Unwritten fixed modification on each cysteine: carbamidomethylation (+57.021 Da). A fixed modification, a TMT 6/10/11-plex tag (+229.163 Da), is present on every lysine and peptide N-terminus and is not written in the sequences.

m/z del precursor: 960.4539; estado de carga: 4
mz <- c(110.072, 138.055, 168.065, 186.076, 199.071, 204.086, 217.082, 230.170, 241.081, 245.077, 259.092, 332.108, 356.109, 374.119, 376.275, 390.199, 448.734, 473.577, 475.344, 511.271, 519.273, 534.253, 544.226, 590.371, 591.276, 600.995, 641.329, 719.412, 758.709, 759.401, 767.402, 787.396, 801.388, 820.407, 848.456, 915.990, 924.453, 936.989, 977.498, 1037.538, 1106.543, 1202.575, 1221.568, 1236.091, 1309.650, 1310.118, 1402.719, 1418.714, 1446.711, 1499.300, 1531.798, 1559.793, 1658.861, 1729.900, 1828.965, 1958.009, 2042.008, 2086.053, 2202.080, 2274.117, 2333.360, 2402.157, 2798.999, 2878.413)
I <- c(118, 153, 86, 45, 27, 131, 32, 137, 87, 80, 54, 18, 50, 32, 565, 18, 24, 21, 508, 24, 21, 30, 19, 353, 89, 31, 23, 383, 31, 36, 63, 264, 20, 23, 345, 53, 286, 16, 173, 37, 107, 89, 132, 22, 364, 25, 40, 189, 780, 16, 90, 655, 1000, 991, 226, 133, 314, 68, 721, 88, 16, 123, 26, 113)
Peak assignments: 110.072 = immonium H, 199.071 = internal ES-H2O, 217.082 = internal ES, 230.170 = intact tag, 241.081 = internal EE-H2O, 245.077 = internal ED, 259.092 = internal EE, 332.108 = internal SED, 356.109 = internal EED-H2O, 374.119 = internal EED, 376.275 = y1+, 390.199 = b1+, 475.344 = y2+, 519.273 = b8++, 534.253 = b3+, 590.371 = y3+, 591.276 = b4+, 719.412 = y4+, 759.401 = a6+, 787.396 = b6+, 801.388 = b21+++, 848.456 = y5+, 924.453 = b7+, 977.498 = y6+, 1037.538 = b8+, 1106.543 = y7+, 1221.568 = y8+, 1236.091 = b22-H2O++, 1309.650 = b11+, 1418.714 = a12+, 1446.711 = b12+, 1531.798 = a13+, 1559.793 = b13+, 1658.861 = b14+, 1729.900 = b15+, 1828.965 = b16+, 1958.009 = b17+, 2202.080 = b19+, 2402.157 = b21+
Best hit: CGSGPVHISGQHLVAVEEDAESEDEEEEDVK [confident, 99%]
Mods: only the fixed ones
Monoisotopic mass: 3837.7893 Da
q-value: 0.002
Protein match: Nucleophosmin (NPM1, P06748)
Protein's organism: Homo sapiens
Precursor neutral mass: 3837.786 Da
Order not shown by the fragments: G2-S3, P5-V6, S9-Q11, E18-D19, A20-E21, S22-E23

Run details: The biological source of the sample is Homo sapiens. The sample: strain: hiPSC-derived retinal pigment epithelium (from IMR-90 fibroblast iPSCs); material: cells. The proteins underwent trypsin digestion. Spectra were acquired on Q Exactive. Where isotope peaks gave a fragment's charge, it was converted to its singly charged m/z.